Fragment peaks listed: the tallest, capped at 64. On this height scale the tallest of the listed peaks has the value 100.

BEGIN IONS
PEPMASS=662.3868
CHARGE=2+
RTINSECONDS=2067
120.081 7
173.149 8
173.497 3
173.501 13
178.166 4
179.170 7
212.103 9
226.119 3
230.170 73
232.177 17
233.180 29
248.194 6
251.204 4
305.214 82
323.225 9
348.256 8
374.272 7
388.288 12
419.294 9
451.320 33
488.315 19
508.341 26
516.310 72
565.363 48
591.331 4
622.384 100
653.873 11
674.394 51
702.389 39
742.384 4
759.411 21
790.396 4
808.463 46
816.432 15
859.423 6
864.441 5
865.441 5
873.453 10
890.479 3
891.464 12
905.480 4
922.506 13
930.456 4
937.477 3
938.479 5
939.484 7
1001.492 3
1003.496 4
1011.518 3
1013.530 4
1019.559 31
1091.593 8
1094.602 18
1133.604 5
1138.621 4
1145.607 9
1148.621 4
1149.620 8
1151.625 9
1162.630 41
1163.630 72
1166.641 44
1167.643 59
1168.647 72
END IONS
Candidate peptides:
#1 [TMTpro]-PNWGGGK[TMTpro] (0.99)
Modified residues: a TMTpro tag on the N-terminus and a TMTpro tag on K7 | Calculated monoisotopic mass: 1322.7592 Da | Bond coverage: 6 of 6 | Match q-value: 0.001 | Source protein: Cysteine and glycine-rich protein 1 (Csrp1, P47875) | Precursor neutral mass: 1322.759 Da | Residues whose order the peaks leave open: none
Interpreted peaks:
- y1, 451.320
- y2, 508.341
- y3, 565.363
- y4, 622.384
- y5, 808.463
- y6, 922.506
- b2, 516.310
- b3, 702.389
- b4, 759.411
- b5, 816.432
- b6, 873.453
- y6-NH3, 905.480
- b4-NH3, 742.384
- a1, 374.272
- a2, 488.315
- a3, 674.394
- p-NH3++, 653.873
- intact tag, 305.214

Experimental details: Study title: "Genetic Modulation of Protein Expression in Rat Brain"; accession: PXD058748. Species: Rattus norvegicus. Experimental condition: material: whole brain. Digestion was done with trypsin. Measured on Orbitrap Fusion (HCD).